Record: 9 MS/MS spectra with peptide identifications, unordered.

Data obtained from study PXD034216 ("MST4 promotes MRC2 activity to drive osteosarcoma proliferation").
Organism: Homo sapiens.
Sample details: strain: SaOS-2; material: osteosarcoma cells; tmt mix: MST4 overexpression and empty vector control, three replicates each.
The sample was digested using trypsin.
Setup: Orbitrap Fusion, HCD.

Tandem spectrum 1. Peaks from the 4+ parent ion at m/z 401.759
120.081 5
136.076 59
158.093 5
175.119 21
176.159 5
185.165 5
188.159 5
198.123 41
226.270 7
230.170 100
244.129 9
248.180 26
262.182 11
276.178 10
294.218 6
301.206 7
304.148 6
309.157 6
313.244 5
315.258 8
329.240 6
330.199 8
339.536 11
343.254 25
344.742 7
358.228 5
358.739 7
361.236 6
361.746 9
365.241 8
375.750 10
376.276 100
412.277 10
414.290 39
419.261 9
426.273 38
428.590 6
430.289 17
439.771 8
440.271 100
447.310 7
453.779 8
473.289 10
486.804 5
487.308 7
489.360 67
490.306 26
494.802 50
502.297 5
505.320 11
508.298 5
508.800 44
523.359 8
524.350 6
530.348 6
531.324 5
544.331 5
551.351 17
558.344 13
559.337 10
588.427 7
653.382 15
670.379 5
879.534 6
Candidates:
1. [+229.1629]-K[+229.1629]YEHVLK[+229.1629] 0.99
Peak annotations: imm Y 136.08 | tag ion 230.17 | b1^2 294.22 | b4^3 339.54 | b2^2 375.75 | y1 376.28 | b3^2 440.27 | y2 489.36 | b4^2 508.80 | y3 588.43 | b3 879.53

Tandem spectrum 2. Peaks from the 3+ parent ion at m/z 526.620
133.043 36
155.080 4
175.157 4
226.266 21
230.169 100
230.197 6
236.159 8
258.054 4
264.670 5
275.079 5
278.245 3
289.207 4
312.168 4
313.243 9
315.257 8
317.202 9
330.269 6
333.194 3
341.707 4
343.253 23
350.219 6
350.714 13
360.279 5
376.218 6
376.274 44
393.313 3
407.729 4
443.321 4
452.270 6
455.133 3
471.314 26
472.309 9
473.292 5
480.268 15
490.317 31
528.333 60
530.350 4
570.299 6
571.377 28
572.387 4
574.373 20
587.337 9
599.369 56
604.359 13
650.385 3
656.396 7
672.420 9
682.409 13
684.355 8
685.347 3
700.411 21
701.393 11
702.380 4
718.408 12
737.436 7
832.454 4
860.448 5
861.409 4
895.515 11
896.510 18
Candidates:
1. [+229.1629]-LQGATC[+57.0215]NNNK[+229.1629] 0.99
Peak annotations: imm C(cam) 133.04 | tag ion 230.17 | internal C[+57.0215]N 275.08 | a1 315.26 | b1 343.25 | y1 376.27 | a2 443.32 | b2 471.31 | y2-H2O 472.31 | y2-NH3 473.29 | y2 490.32 | b3 528.33 | a4 571.38 | y3-NH3 587.34 | b4 599.37 | y3 604.36 | a5 672.42 | b5-H2O 682.41 | b5 700.41 | y4 718.41 | a6 832.45 | b6 860.45 | y5-NH3 861.41

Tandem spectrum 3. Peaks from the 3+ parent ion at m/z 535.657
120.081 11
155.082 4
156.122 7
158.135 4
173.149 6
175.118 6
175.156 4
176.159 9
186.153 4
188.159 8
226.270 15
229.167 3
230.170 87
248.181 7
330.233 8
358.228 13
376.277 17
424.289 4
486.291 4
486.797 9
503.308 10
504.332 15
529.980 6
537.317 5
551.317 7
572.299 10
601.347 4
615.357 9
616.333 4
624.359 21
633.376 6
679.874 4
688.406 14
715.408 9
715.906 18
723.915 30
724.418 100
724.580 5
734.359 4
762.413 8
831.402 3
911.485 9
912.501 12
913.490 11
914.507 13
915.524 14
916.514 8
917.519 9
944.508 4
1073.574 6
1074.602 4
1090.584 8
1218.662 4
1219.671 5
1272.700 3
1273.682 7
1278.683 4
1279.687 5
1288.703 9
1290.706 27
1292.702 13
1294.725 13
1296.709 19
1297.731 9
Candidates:
1. [+229.1629]-QQK[+229.1629]EEQK[+229.1629] 0.90
Peak annotations: tag ion 230.17 | a1 330.23 | b1 358.23 | y1 376.28 | b2 486.29 | b4^2 486.80 | y2 504.33 | precursor-NH3^3 529.98 | b5^2 551.32 | b6^2 615.36 | y3 633.38 | y4 762.41

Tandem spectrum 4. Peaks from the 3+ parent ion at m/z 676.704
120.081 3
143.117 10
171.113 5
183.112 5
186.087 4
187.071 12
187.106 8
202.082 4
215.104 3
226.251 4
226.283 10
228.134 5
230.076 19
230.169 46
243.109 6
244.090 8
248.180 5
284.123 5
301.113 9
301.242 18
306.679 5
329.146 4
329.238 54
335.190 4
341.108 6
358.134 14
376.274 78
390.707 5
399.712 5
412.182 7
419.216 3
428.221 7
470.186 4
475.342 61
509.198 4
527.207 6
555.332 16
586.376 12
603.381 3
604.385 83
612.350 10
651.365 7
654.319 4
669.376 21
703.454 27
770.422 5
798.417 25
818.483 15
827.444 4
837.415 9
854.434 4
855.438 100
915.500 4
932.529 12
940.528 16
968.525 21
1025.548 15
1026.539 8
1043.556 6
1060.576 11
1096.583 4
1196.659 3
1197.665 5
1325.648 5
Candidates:
1. [+229.1629]-VPEGGEGIGANDVEVK[+229.1629] 0.99
Peak annotations: internal GI-CO 143.12 | internal GI 171.11 | internal AN 186.09 | internal EG 187.07 | internal ND-CO 202.08 | internal GIG 228.13 | internal ND 230.08 | tag ion 230.17 | internal GAN 243.11 | internal EGG 244.09 | internal PEG 284.12 | internal AND 301.11 | a1 301.24 | internal NDV 329.15 | b1 329.24 | internal GAND 358.13 | y1 376.27 | internal PEGGE 470.19 | y2 475.34 | internal PEGGEG 527.21 | b3 555.33 | y3-H2O 586.38 | y3 604.39 | b4 612.35 | b5-H2O 651.37 | b5 669.38 | y4 703.45 | a6 770.42 | b6 798.42 | y5 818.48 | a7 827.44 | b7 855.44 | y6-NH3 915.50 | y6 932.53 | a8 940.53 | b8 968.53 | b9 1025.55 | y8-NH3 1043.56 | y8 1060.58 | b10 1096.58 | b12 1325.65

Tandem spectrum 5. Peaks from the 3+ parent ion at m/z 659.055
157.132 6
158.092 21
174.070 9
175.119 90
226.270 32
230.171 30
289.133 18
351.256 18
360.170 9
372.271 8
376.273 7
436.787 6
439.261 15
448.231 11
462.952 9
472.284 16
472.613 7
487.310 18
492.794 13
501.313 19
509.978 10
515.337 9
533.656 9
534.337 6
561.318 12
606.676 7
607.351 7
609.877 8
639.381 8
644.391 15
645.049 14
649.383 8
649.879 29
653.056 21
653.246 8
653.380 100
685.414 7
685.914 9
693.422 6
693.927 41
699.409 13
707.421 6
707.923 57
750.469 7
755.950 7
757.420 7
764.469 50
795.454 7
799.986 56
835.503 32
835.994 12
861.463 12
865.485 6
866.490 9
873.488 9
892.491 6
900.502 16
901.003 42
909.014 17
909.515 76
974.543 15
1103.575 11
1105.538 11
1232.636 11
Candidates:
1. [+229.1629]-K[+229.1629]REELSNVLAAMR 0.99
Peak annotations: y1-NH3 158.09 | y1 175.12 | tag ion 230.17 | y2-NH3 289.13 | y3-NH3 360.17 | b2^2 372.27 | b3^2 436.79 | y4 448.23 | b4-NH3^2 492.79 | b4^2 501.31 | y5 561.32 | b7-H2O^2 649.38 | b7-NH3^2 649.88 | precursor-H2O^3 653.06 | precursor-NH3^3 653.38 | b8-NH3^2 699.41 | b8^2 707.92 | b9-NH3^2 755.95 | b9^2 764.47 | b10^2 799.99 | b11^2 835.50 | y8 861.46 | y9 974.54 | y10 1103.58 | y11 1232.64

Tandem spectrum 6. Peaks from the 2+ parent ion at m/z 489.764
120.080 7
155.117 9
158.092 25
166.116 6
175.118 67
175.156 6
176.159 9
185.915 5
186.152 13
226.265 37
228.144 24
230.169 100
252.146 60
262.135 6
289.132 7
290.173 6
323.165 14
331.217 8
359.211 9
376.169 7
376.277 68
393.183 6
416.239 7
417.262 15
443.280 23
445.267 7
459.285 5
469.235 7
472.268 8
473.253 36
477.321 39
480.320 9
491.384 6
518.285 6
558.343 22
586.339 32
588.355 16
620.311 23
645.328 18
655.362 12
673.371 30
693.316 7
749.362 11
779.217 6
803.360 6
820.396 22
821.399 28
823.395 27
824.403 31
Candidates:
1. [+229.1629]-EGGISMR 0.98
Peak annotations: y1-NH3 158.09 | y1 175.12 | tag ion 230.17 | y2-NH3 289.13 | a1 331.22 | b1 359.21 | y3-NH3 376.17 | y3 393.18 | b2 416.24 | a3 445.27 | b3 473.25 | a4 558.34 | b4 586.34 | y6 620.31 | b5-H2O 655.36 | b5 673.37

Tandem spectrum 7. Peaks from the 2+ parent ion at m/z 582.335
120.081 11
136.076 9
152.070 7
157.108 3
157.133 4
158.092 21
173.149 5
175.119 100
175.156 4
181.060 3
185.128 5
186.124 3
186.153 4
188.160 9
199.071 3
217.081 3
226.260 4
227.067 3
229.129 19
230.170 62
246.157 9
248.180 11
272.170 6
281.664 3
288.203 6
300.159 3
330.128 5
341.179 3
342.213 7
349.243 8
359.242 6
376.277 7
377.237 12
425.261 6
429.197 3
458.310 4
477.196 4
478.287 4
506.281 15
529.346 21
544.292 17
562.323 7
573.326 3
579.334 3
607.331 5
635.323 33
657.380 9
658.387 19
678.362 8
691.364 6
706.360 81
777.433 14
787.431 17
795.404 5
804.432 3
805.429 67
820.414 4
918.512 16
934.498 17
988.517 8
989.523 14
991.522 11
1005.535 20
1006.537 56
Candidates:
1. [+229.1629]-FEEAVIAR 0.99
Peak annotations: imm F 120.08 | y1-H2O 157.11 | internal IA-CO 157.13 | y1-NH3 158.09 | y1 175.12 | internal IA 185.13 | y2-NH3 229.13 | tag ion 230.17 | y2 246.16 | internal EEA 330.13 | y3-NH3 342.21 | a1 349.24 | y3 359.24 | b1 377.24 | internal EEAV 429.20 | y4 458.31 | a2 478.29 | b2 506.28 | y5 529.35 | precursor-H2O^2 573.33 | a3 607.33 | b3 635.32 | y6 658.39 | a4 678.36 | b4 706.36 | a5 777.43 | y7 787.43 | b5 805.43 | b6 918.51

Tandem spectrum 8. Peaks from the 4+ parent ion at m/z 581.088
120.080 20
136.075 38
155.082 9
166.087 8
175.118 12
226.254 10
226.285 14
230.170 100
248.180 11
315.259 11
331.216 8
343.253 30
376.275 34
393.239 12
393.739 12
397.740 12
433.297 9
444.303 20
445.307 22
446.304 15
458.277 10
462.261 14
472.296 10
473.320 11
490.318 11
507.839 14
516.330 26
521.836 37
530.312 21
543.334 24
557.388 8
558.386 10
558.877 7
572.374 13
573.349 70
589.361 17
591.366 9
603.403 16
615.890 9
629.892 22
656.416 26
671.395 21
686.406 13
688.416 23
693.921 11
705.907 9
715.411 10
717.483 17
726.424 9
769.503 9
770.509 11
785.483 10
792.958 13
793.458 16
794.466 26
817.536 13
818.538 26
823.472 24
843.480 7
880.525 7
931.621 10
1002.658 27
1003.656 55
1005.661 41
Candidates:
1. [+229.1629]-VELNK[+229.1629]PSDSVGK[+229.1629]DVF 0.90
Peak annotations: imm F 120.08 | y1 166.09 | tag ion 230.17 | y5^2 397.74 | b2 458.28 | b5^2 521.84 | b8^2 671.40 | b13^3 686.41 | b9-H2O^2 705.91 | b11^2 792.96 | b11^2 isotope 793.46 | y5 794.47

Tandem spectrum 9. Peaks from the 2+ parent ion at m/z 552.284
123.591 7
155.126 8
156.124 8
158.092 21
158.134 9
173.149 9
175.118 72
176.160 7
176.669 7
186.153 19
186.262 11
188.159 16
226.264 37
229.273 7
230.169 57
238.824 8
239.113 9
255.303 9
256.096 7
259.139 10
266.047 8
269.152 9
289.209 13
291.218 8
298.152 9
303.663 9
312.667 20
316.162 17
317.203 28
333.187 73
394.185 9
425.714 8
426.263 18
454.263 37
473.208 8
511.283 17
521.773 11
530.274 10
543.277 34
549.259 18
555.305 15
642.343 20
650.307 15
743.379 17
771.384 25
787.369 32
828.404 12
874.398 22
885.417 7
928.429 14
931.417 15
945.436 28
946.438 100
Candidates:
1. [+229.1629]-SHTSEGTR 0.99
Peak annotations: y1-NH3 158.09 | y1 175.12 | tag ion 230.17 | internal HT 239.11 | y2-NH3 259.14 | a1 289.21 | b4-H2O^2 312.67 | y3-NH3 316.16 | b1 317.20 | y3 333.19 | y7^2 394.19 | a2 426.26 | b2 454.26 | precursor-H2O^2 543.28 | y5 549.26 | b3 555.31 | b4 642.34 | y6 650.31 | b5 771.38 | y7 787.37 | b6 828.40